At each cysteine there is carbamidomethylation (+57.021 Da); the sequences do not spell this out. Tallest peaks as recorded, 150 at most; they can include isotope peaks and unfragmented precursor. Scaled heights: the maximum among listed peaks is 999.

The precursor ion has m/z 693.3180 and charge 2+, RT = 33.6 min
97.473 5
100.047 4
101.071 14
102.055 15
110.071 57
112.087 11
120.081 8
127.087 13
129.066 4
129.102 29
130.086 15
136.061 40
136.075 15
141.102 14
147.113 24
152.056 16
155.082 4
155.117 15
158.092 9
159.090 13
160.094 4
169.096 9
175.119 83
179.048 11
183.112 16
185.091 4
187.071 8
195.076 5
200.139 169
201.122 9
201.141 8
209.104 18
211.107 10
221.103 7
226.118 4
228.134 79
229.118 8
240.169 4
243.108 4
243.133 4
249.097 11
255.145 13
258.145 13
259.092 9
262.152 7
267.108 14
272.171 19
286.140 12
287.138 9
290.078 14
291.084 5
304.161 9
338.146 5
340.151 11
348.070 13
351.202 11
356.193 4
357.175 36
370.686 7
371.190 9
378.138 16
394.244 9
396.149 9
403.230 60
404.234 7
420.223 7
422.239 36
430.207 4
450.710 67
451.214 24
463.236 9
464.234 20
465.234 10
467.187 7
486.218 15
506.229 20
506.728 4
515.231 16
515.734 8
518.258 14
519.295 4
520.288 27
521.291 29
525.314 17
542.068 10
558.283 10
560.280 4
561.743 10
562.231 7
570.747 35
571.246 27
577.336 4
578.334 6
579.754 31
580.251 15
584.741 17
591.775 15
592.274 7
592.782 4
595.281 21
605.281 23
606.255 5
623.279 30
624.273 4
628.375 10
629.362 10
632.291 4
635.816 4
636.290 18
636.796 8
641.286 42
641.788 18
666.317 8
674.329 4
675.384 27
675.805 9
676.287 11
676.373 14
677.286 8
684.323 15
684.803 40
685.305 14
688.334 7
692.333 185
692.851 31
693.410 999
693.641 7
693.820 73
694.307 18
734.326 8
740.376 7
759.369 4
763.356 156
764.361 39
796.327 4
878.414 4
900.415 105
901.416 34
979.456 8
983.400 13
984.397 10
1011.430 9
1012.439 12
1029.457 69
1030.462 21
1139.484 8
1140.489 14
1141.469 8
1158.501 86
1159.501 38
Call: NIEEHASSDVER
Confidence in the match: 0.99
PTMs: none; Monoisotopic mass: 1384.6219 Da; Protein: Ras-related protein Rab-8B (Rab8b, P61028); Position in protein: 105-116; Protein's organism: Mus musculus; Observed mass: 1384.621 Da; Order taken from the database: A6-S7
Interpreted peaks:
* 102.06 = E immonium
* 110.07 = H immonium
* 112.09 = R-NH3 immonium
* 158.09 = y1-NH3
* 175.12 = y1
* 200.14 = a2
* 201.12 = VE-CO internal
* 201.14 = a2 13C
* 209.10 = HA internal
* 211.11 = b2-NH3
* 228.13 = b2
* 229.12 = VE internal
* 243.13 = IE internal
* 249.10 = EH-H2O internal
* 259.09 = EE internal
* 267.11 = EH internal
* 287.14 = y2-NH3
* 304.16 = y2
* 338.15 = y6-NH3^2
* 340.15 = b3-NH3
* 357.18 = b3
* 378.14 = EEH-H2O internal
* 396.15 = EEH internal
* 403.23 = y3
* 404.23 = y3 13C
* 450.71 = y8^2
* 451.21 = y8^2 13C
* 467.19 = EEHA internal
* 486.22 = b4
* 506.23 = y9-H2O^2
* 506.73 = y9-H2O^2 13C
* 515.23 = y9^2
* 515.73 = y9^2 13C
* 518.26 = y4
* 570.75 = y10-H2O^2
* 571.25 = y10-H2O^2 13C
* 579.75 = y10^2
* 580.25 = y10^2 13C
* 595.28 = a5
* 605.28 = y5
* 606.26 = b11^2
* 623.28 = b5
* 636.29 = y11^2
* 636.80 = y11^2 13C
* 684.80 = prec-NH3^2
* 685.31 = prec-NH3^2 13C
* 763.36 = y7
* 764.36 = y7 13C
* 900.42 = y8
* 901.42 = y8 13C
* 983.40 = b9
* 984.40 = b9 13C
* 1012.44 = y9-NH3
* 1029.46 = y9
* 1030.46 = y9 13C
* 1140.49 = y10-H2O
* 1141.47 = y10-NH3
* 1158.50 = y10
* 1159.50 = y10 13C

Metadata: Sampled organism(s): Mus musculus. The sample: genotype: wild type. The peptides result from digestion with trypsin. MS instrument: Q Exactive Plus | fragmentation: HCD.